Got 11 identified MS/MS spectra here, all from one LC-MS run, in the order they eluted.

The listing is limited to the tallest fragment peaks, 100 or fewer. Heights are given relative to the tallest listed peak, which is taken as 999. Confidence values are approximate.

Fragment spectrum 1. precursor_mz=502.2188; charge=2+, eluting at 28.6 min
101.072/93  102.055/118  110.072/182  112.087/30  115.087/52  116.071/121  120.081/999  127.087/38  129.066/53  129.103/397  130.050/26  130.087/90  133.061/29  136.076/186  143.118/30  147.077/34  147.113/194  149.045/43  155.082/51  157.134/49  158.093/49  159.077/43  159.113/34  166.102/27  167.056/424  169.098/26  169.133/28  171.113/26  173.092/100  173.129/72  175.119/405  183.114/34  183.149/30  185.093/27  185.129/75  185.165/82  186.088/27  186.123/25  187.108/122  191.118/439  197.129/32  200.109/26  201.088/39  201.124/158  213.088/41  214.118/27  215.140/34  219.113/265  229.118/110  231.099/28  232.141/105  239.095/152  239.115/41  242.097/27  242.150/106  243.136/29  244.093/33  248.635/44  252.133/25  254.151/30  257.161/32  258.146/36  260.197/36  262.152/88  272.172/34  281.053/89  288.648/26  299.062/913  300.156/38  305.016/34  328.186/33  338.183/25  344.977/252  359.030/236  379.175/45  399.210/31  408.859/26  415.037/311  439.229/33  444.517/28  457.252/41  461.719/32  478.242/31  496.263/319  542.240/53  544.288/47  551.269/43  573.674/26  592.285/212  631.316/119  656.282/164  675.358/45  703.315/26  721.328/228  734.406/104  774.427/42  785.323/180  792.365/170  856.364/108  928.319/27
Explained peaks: y1 at 175.119, y2 at 232.141, y3 at 379.175, y4 at 542.240, y5 at 656.282, y6 at 785.323, y7 at 856.364, b2 at 219.113, y1-NH3 at 158.093, y4-CH4SO at 478.242, y5-CH4SO at 592.285, y6-CH4SO at 721.328, y7-CH4SO at 792.365, a2 at 191.118, imm E at 102.055, imm R-NH3 at 112.087, imm F at 120.081, imm Y at 136.076
Peptide call: FAENYM(+15.99)GR - very strong, 99%
Mods: oxidation on M6
Backbone bonds with an ion: 7 of 7
Protein match: Trifunctional enzyme subunit beta, mitochondrial (HADHB, P55084)
Organism: Homo sapiens

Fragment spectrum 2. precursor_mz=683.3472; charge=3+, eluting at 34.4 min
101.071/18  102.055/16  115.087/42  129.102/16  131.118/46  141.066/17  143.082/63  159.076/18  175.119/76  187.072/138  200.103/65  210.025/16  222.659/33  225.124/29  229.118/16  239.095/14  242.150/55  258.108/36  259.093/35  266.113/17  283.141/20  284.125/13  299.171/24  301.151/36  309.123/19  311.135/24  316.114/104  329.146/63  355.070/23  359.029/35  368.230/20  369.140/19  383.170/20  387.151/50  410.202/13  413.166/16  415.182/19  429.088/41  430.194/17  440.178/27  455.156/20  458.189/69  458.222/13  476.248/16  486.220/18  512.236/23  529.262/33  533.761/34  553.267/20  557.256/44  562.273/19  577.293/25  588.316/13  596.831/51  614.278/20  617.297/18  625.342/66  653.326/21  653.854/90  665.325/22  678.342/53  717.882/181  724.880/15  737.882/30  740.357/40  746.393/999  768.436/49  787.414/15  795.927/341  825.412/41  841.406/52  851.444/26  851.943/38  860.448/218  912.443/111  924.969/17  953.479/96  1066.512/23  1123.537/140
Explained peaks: y1 at 175.119, y8 at 768.436, y13²⁺ at 596.831, y14²⁺ at 625.342, y15²⁺ at 653.854, y17²⁺ at 717.882, y18²⁺ at 746.393, y19²⁺ at 795.927, y20²⁺ at 860.448, y21²⁺ at 924.969, y22²⁺ at 953.479, b2 at 143.082, b3 at 200.103, b4 at 329.146, b5 at 458.189, b6 at 557.256, b7 at 614.278, y3-NH3 at 368.230, y6-NH3²⁺ at 299.171, y13-NH3²⁺ at 588.316, y18-NH3²⁺ at 737.882, y19-NH3²⁺ at 787.414, y20-H2O²⁺ at 851.444, y20-NH3²⁺ at 851.943, b4-H2O at 311.135, b5-H2O at 440.178, a2 at 115.087, a4 at 301.151, a5 at 430.194, a6 at 529.262, int. GT-H2O at 141.066, int. GT at 159.076, int. GE at 187.072, int. EV at 229.118, int. AGE at 258.108, int. EE at 259.093, int. PGAG at 283.141, int. GEE at 316.114, int. AGEE at 387.151, int. GEEV at 415.182, imm E at 102.055
Peptide call: AAGEEVGAGGGPGGGRPGAGTPLR - strong, 90%
Mods: none
Backbone bonds with an ion: 11 of 23
Protein match: Tumor protein p63-regulated gene 1-like protein (TPRG1L, Q5T0D9)
Organism: Homo sapiens

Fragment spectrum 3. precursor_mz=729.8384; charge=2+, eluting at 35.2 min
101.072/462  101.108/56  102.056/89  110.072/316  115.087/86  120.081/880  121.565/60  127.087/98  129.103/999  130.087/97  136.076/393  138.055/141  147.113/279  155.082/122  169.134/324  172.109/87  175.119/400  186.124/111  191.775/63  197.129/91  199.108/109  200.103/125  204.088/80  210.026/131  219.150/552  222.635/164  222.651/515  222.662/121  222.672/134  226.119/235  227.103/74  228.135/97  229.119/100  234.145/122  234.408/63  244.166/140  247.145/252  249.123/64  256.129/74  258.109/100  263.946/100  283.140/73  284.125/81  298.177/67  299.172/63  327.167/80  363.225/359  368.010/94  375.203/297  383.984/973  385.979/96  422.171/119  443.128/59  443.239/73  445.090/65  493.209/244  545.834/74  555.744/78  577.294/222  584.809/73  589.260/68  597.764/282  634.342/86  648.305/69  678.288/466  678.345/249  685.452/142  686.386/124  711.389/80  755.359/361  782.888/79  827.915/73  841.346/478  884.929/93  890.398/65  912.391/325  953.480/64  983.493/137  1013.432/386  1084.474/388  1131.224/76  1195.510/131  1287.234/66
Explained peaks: y1 at 147.113, y3 at 422.171, y4 at 493.209, y6 at 678.288, y7 at 841.346, y8 at 912.391, y9 at 1013.432, y10 at 1084.474, b2 at 247.145, b3 at 375.203, y1-H2O at 129.103, y1-NH3 at 130.087, y11-NH3 at 1195.510, y11-H2O²⁺ at 597.764, a2 at 219.150, int. VQA at 299.172, imm Q at 101.072, imm K at 101.108, imm F at 120.081, imm Y at 136.076
Peptide call: FVQATAYGQAC(+57.02)DK - very strong, 99%
Mods: carbamidomethylation on C11
Backbone bonds with an ion: 9 of 12
Protein match: THO complex subunit 5 (THOC5, Q13769)
Organism: Homo sapiens

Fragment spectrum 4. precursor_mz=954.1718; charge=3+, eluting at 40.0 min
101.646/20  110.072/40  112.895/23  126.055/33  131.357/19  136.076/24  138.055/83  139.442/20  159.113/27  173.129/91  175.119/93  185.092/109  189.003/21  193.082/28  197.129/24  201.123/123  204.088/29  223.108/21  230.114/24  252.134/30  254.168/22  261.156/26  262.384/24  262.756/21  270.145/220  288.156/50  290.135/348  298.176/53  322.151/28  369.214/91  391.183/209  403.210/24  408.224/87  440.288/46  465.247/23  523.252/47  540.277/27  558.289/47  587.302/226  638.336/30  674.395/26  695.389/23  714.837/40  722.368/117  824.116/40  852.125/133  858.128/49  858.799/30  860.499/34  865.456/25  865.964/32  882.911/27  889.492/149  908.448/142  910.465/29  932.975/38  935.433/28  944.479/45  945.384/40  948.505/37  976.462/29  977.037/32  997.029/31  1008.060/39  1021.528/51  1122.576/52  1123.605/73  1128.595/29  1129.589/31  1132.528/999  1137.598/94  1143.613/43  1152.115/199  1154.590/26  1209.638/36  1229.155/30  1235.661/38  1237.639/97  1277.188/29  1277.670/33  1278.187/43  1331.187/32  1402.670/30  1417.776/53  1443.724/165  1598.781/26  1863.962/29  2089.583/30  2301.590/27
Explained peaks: y2 at 193.082, y3 at 290.135, y4 at 391.183, y6 at 587.302, y9 at 908.448, y10 at 1021.528, y11 at 1122.576, y14 at 1443.724, y14²⁺ at 722.368, y18 at 1863.962, y22²⁺ at 1152.115, y24²⁺ at 1237.639, b2 at 201.123, b3 at 288.156, b6 at 558.289, b14 at 1417.776, b19²⁺ at 977.037, b22²⁺ at 1137.598, b24²⁺ at 1235.661, y22-NH3²⁺ at 1143.613, y25-H2O²⁺ at 1278.187, b3-H2O at 270.145, b4-H2O at 369.214, b6-H2O at 540.277, b22-H2O²⁺ at 1128.595, b25-H2O²⁺ at 1277.188, b25-NH3²⁺ at 1277.670, a2 at 173.129, precursor-NH3³⁺ at 948.505, int. PS at 185.092, int. VP at 197.129, int. LPS at 298.176, int. PHS at 322.151, int. PTIK at 440.288, int. PTIKPH at 674.395, imm H at 110.072
Peptide call: VTSVGNPTIKPHSVPSHTLPSHPVTPSS - strong, 90%
Mods: none
Backbone bonds with an ion: 13 of 27
Protein match: Rho guanine nucleotide exchange factor 7 (ARHGEF7, Q14155)
Organism: Homo sapiens

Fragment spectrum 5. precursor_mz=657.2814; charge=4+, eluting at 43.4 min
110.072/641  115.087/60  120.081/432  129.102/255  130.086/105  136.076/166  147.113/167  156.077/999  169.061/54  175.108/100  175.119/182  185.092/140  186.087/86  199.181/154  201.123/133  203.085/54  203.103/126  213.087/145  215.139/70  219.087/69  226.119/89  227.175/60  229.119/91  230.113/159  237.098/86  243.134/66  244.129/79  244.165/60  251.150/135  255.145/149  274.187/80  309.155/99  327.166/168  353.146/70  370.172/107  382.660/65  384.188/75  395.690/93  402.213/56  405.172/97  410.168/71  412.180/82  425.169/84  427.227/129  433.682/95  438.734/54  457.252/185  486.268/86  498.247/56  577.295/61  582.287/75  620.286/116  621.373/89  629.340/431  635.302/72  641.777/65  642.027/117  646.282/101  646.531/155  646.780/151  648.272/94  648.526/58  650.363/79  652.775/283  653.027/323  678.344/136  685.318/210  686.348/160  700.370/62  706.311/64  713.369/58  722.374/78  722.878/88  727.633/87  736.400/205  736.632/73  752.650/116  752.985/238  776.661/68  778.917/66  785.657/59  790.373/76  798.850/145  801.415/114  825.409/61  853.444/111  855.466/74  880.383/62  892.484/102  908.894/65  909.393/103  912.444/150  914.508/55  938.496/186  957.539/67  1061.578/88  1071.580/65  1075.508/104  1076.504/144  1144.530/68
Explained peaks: y1 at 156.077, y2 at 255.145, y3 at 402.213, y7 at 790.373, y7²⁺ at 395.690, y12²⁺ at 620.286, y14²⁺ at 706.311, y17²⁺ at 798.850, y18²⁺ at 880.383, y19²⁺ at 908.894, y24³⁺ at 752.650, b3²⁺ at 186.087, precursor-H2O⁴⁺ at 652.775, precursor-NH3⁴⁺ at 653.027, imm H at 110.072, imm F at 120.081, imm Y at 136.076, y24³⁺ isotope at 752.985, y19²⁺ isotope at 909.393
Peptide call: (+42.01)-DGRGMGGHGYGGAGDASSGFHGGHFVH - strong, 90%
Mods: acetylation on the N-terminus
Backbone bonds with an ion: 10 of 26
Protein match: Heterogeneous nuclear ribonucleoprotein H3 (HNRNPH3, P31942)
Organism: Homo sapiens

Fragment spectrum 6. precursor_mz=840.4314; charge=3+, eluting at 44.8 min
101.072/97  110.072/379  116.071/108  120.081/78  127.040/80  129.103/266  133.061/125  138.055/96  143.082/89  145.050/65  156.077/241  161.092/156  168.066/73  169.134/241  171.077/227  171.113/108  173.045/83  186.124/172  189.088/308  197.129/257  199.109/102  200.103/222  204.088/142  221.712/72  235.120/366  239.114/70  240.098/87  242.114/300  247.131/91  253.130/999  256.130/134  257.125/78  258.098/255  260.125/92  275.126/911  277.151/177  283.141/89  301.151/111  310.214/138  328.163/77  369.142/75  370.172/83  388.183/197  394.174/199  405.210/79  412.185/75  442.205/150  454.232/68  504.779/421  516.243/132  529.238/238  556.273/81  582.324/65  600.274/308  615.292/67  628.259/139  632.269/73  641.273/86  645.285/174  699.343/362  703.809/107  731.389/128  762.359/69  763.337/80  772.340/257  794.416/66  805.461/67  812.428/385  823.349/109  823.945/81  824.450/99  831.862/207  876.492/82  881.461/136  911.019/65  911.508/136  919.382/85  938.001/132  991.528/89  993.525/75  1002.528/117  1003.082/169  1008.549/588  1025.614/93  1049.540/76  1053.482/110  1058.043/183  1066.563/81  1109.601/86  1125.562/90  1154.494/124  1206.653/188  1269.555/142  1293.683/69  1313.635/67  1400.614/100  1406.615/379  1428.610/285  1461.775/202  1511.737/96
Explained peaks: y1 at 133.061, y4 at 442.205, y5 at 529.238, y6 at 600.274, y7 at 699.343, y8 at 812.428, y10 at 1008.549, y10²⁺ at 504.779, y11 at 1109.601, y12 at 1206.653, y13 at 1293.683, y15 at 1461.775, y15²⁺ at 731.389, y17²⁺ at 823.945, y18²⁺ at 881.461, y19²⁺ at 938.001, y20²⁺ at 1002.528, y21²⁺ at 1066.563, b2 at 189.088, b3 at 260.125, b4 at 388.183, b5 at 516.243, b6 at 645.285, b13 at 1313.635, b15 at 1511.737, y8-H2O at 794.416, y10-NH3 at 991.528, y20-H2O²⁺ at 993.525, y21-NH3²⁺ at 1058.043, b2-H2O at 171.077, b3-H2O at 242.114, b4-H2O at 370.172, b6-NH3 at 628.259, a2 at 161.092, int. PV-CO at 169.134, int. VA at 171.113, int. GK at 186.124, int. PV at 197.129, int. PT at 199.109, int. AQ at 200.103, int. HT at 239.114, int. PAS at 256.130, int. QQ at 257.125, int. TAQ-H2O at 283.141, int. TAQ at 301.151, int. PVI at 310.214, int. AQQ at 328.163, int. PASPT at 454.232, imm Q at 101.072, imm H at 110.072, y17²⁺ isotope at 824.450
Peptide call: STAQQELDGKPASPTPVIVASHTAN - very strong, 99%
Mods: none
Backbone bonds with an ion: 18 of 24
Protein match: Coatomer subunit beta' (COPB2, P35606)
Organism: Homo sapiens

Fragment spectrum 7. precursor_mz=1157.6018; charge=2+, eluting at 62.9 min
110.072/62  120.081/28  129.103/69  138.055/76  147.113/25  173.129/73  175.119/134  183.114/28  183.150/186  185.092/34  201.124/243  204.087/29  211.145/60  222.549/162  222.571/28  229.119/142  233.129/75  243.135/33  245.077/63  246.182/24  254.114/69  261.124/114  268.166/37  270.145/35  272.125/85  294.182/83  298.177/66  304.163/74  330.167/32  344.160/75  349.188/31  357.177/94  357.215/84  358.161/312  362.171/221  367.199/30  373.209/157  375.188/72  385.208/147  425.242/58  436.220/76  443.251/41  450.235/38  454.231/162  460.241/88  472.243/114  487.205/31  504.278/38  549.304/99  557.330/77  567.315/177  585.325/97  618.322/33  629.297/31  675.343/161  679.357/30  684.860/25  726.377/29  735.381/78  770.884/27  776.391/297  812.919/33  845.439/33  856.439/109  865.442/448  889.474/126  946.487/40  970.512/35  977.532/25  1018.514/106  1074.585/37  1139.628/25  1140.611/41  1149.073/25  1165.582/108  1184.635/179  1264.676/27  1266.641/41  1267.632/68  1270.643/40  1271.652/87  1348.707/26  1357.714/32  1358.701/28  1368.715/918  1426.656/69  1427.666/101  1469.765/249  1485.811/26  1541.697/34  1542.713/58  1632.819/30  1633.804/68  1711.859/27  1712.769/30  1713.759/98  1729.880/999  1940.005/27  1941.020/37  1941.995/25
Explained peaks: y4 at 373.209, y5 at 460.241, y12 at 1184.635, y13 at 1271.652, y14 at 1368.715, y14²⁺ at 684.860, y15 at 1469.765, y15²⁺ at 735.381, y16 at 1632.819, y17 at 1729.880, y17²⁺ at 865.442, y19 at 1940.005, y19²⁺ at 970.512, b2 at 201.124, b4 at 375.188, b5 at 472.243, b6 at 585.325, b8 at 845.439, b9 at 946.487, b19 at 1941.995, y15-H2O²⁺ at 726.377, y17-H2O at 1711.859, y17-H2O²⁺ at 856.439, b2-H2O at 183.114, b3-H2O at 270.145, b4-H2O at 357.177, b5-H2O at 454.231, b6-H2O at 567.315, a2 at 173.129, a6 at 557.330, int. PI-CO at 183.150, int. SP at 185.092, int. PI at 211.145, int. PY-CO at 233.129, int. SSP-H2O at 254.114, int. PY at 261.124, int. PGL at 268.166, int. SSP at 272.125, int. SPI at 298.177, int. PYT-H2O at 344.160, int. PYT at 362.171, int. SSPI at 385.208, y19 isotope at 1941.020
Peptide call: TVSSPIPYTPSPSSSRPISPGLS - very strong, 99%
Mods: none
Backbone bonds with an ion: 11 of 22
Protein match: Coiled-coil domain-containing protein 6 (CCDC6, Q16204)
Organism: Homo sapiens

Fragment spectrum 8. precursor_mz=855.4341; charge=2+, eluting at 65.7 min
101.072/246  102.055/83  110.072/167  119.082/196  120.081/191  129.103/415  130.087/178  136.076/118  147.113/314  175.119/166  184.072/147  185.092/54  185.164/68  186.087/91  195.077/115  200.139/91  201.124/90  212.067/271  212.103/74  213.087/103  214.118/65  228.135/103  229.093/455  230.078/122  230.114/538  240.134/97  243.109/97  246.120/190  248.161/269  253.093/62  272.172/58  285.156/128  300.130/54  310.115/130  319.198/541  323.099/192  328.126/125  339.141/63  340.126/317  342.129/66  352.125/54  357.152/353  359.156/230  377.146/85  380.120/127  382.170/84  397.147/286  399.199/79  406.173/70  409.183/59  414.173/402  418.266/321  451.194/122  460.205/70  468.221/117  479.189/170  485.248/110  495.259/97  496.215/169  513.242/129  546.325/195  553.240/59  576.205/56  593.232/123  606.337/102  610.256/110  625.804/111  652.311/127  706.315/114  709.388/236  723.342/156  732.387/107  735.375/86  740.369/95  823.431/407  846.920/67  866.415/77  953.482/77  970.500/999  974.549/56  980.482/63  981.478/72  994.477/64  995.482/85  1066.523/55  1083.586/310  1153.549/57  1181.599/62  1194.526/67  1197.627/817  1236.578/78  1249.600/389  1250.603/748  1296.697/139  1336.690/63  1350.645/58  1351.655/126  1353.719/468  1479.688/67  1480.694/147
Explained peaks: y1 at 147.113, y2 at 248.161, y3 at 319.198, y4 at 418.266, y5 at 546.325, y6 at 709.388, y7 at 823.431, y8 at 970.500, y9 at 1083.586, y10 at 1197.627, y11 at 1296.697, y12 at 1353.719, b2 at 229.093, b3 at 357.152, b4 at 414.173, b5 at 513.242, b7 at 740.369, y1-H2O at 129.103, y1-NH3 at 130.087, y8-NH3 at 953.482, y12-NH3 at 1336.690, y13-H2O²⁺ at 732.387, b2-NH3 at 212.067, b3-H2O at 339.141, b3-NH3 at 340.126, b4-NH3 at 397.147, b5-NH3 at 496.215, b6-NH3 at 610.256, b7-NH3 at 723.342, a5 at 485.248, precursor-NH3²⁺ at 846.920, int. QG at 186.087, int. NI-CO at 200.139, int. VN at 214.118, int. NI at 228.135, int. NQ at 243.109, int. QGV at 285.156, int. NQG at 300.130, int. NQGV at 399.199, int. NYQ at 406.173, int. FNYQ at 553.240, imm Q at 101.072, imm F at 120.081, imm Y at 136.076
Peptide call: NNQGVNIFNYQVATK - very strong, 99%
Mods: none
Backbone bonds with an ion: 13 of 14
Protein match: Rabankyrin-5 (ANKFY1, Q9P2R3)
Organism: Homo sapiens

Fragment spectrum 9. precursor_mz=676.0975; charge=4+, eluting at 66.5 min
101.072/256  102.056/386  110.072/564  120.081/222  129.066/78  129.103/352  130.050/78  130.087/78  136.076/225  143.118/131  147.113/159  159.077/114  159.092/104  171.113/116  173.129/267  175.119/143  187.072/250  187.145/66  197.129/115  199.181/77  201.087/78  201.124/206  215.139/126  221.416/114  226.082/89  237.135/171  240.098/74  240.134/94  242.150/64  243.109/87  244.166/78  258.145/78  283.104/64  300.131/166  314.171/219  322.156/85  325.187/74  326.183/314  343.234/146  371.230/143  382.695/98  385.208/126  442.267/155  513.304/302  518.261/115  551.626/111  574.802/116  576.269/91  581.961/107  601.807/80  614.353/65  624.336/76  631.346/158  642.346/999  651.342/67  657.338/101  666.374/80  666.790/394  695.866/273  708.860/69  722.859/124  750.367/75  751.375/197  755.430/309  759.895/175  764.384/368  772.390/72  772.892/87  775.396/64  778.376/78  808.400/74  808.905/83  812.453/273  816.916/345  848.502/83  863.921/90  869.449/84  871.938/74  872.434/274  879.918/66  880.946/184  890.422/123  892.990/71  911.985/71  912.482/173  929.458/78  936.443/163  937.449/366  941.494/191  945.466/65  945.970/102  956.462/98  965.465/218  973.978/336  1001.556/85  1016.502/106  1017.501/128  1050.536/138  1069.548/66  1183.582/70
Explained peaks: y3 at 326.183, y7 at 764.384, y7²⁺ at 382.695, y9²⁺ at 518.261, y10²⁺ at 574.802, y11²⁺ at 631.346, y12²⁺ at 695.866, y13²⁺ at 759.895, y14²⁺ at 816.916, y15²⁺ at 880.946, y16²⁺ at 945.466, y17²⁺ at 973.978, b2 at 258.145, b3 at 371.230, b4 at 442.267, b5 at 513.304, b6 at 642.346, b7 at 755.430, b8 at 812.453, b9 at 941.494, b10 at 1069.548, b16²⁺ at 911.985, y2-H2O at 171.113, y9-H2O at 1017.501, y13-NH3²⁺ at 751.375, y14-NH3²⁺ at 808.400, y15-H2O²⁺ at 871.938, y15-NH3²⁺ at 872.434, y17-NH3²⁺ at 965.465, b2-H2O at 240.134, b6-H2O at 624.336, a3 at 343.234, a6 at 614.353, int. GE-CO at 159.077, int. GE at 187.072, int. AE at 201.087, int. HV at 237.135, int. QN at 243.109, int. EIA at 314.171, int. EIAA at 385.208, int. PFGHH at 576.269, imm Q at 101.072, imm E at 102.056, imm H at 110.072, imm F at 120.081, y14-NH3²⁺ isotope at 808.905, y16²⁺ isotope at 945.970
Peptide call: KEIAAELGEQNQELIRDPFGHHVA - very strong, 99%
Mods: none
Backbone bonds with an ion: 17 of 23
Protein match: Nucleolar protein 9 (NOP9, Q86U38)
Organism: Homo sapiens

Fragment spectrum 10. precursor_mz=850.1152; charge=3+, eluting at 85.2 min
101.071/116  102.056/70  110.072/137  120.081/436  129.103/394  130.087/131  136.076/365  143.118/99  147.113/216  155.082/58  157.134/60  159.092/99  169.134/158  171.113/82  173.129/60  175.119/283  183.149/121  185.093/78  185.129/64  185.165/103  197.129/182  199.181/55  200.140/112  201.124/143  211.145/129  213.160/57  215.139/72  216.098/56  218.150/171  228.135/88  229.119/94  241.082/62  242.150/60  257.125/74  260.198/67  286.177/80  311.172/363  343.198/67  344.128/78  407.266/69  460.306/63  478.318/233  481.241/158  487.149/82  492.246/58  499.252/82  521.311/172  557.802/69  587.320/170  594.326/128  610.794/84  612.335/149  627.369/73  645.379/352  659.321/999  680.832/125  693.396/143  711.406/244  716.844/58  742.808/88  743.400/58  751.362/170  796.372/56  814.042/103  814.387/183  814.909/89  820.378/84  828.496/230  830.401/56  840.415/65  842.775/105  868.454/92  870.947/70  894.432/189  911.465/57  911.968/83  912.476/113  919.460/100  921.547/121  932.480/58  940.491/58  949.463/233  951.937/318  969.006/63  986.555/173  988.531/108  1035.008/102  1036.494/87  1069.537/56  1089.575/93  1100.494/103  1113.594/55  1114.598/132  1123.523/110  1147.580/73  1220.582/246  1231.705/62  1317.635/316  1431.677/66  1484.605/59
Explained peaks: y1 at 147.113, y2 at 218.150, y7 at 751.362, y9 at 949.463, y10 at 1036.494, y11 at 1123.523, y12 at 1220.582, y12²⁺ at 610.794, y13 at 1317.635, y13²⁺ at 659.321, y14 at 1431.677, y17²⁺ at 870.947, y19²⁺ at 969.006, b6 at 499.252, b7 at 612.335, b8 at 711.406, b10 at 921.547, b13 at 1231.705, y1-H2O at 129.103, y1-NH3 at 130.087, y2-H2O at 200.140, y2-NH3 at 201.124, b6-H2O at 481.241, b7-H2O at 594.326, b8-H2O at 693.396, int. PVN at 311.172, int. VPLP at 407.266, int. PLPVN at 521.311, imm F at 120.081
Peptide call: SGGPSLLVPLPVNPPSSPTPSFSDAK - very strong, 99%
Mods: none
Backbone bonds with an ion: 14 of 25
Protein match: CCR4-NOT transcription complex subunit 3 (CNOT3, O75175)
Organism: Homo sapiens

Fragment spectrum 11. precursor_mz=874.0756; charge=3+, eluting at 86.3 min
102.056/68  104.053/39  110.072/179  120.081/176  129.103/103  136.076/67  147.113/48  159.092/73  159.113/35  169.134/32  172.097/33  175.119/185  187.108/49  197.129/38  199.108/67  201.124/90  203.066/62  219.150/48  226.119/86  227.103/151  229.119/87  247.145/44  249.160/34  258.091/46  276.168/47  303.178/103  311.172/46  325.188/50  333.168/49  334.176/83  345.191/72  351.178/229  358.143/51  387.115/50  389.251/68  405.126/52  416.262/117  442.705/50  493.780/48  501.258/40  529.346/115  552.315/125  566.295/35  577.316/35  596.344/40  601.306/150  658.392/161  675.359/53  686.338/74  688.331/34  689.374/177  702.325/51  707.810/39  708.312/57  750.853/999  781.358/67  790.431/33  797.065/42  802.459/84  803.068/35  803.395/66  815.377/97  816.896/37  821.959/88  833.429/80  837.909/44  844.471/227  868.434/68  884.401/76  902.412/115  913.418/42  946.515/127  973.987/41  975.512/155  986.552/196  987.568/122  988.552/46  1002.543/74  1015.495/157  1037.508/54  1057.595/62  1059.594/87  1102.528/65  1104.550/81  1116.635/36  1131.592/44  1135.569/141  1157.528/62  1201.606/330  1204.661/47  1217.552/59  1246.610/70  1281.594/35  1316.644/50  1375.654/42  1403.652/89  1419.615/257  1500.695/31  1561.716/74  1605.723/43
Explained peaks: y1 at 175.119, y2 at 303.178, y3 at 416.262, y4 at 529.346, y5 at 658.392, y6 at 844.471, y7 at 975.512, y8 at 1104.550, y9 at 1201.606, y9²⁺ at 601.306, y10 at 1316.644, y11 at 1403.652, y13 at 1605.723, b4 at 501.258, b6 at 686.338, b7 at 815.377, b8 at 902.412, b9 at 1015.495, b10 at 1102.528, b11 at 1217.552, b13 at 1419.615, y12-H2O at 1500.695, b8-H2O at 884.401, b8-H2O²⁺ at 442.705, int. PE-CO at 199.108, int. SL at 201.124, int. SD at 203.066, int. PE at 227.103, int. PEM at 358.143, int. SDSD at 405.126, imm E at 102.056, imm M at 104.053, imm W at 159.092
Peptide call: RGWTGQESLSDSDPEMWELLQR - very strong, 99%
Mods: none
Backbone bonds with an ion: 17 of 21
Protein match: Serine hydroxymethyltransferase, mitochondrial (SHMT2, P34897)
Organism: Homo sapiens

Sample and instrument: Sample organism: Homo sapiens. Conditions of this sample: material: bladder tissue; method: LC-MS/MS, Q Exactive HF. The fragmentation method was HCD.